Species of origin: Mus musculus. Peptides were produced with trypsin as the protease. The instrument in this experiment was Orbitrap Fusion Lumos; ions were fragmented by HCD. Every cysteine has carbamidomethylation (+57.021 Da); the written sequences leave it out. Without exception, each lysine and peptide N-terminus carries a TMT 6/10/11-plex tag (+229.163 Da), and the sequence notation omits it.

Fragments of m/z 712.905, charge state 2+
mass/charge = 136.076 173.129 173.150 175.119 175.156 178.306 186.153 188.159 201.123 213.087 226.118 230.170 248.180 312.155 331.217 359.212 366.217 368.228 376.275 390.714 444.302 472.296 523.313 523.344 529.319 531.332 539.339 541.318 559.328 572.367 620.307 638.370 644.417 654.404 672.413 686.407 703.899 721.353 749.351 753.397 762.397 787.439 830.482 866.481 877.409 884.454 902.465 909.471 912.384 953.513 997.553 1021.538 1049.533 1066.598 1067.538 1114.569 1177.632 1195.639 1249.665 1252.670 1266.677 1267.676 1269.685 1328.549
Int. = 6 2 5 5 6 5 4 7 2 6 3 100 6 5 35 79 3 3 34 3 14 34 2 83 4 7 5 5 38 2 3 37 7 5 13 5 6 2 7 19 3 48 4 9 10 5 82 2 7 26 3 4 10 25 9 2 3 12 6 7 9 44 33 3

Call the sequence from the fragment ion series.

Taking the precursor at m/z 712.905 with its charge of 2+, we get a neutral mass of 1423.795 Da.

y ladder as read from the C-terminus, with water plus a proton (19.018) as the base:
y1 376.275: +357.257 = K(+229.16)
y2 523.344: +147.069 = F
y3 638.370: +115.026 = D
y4 753.397: +115.027 = D
y5 866.481: +113.084 = L/I
y6 953.513: +87.032 = S
y7 1066.598: +113.085 = L/I
Interval from the last y ion to the full peptide (MH+): 358.20 = E with the terminal +229.16

Beginning at a proton (1.007), read the b ions from the N-terminus:
b1 359.212: +358.205 = E with the terminal +229.16
b2 472.296: +113.084 = L/I
b3 559.328: +87.032 = S
b4 672.413: +113.085 = L/I
b5 787.439: +115.026 = D
b6 902.465: +115.026 = D
b7 1049.533: +147.068 = F
From the final b ion to the full peptide (MH+, water subtracted): 357.26 = K(+229.16)

The matched peptide reads ELSLDDFK and has a calculated mass of 1423.796 Da. The masses do not tell L from I, so that choice is not read from the ladders.

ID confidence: very high
Fragment ions: 173.129 = int. LS-CO, 201.123 = int. LS, 230.170 = whole tag, 331.217 = a1, 359.212 = b1, 376.275 = y1, 444.302 = a2, 472.296 = b2, 523.344 = y2, 531.332 = a3, 541.318 = b3-H2O, 559.328 = b3, 638.370 = y3, 644.417 = a4, 654.404 = b4-H2O, 672.413 = b4, 703.899 = parent-H2O++, 753.397 = y4, 787.439 = b5, 866.481 = y5, 884.454 = b6-H2O, 902.465 = b6, 953.513 = y6, 1021.538 = a7, 1049.533 = b7, 1066.598 = y7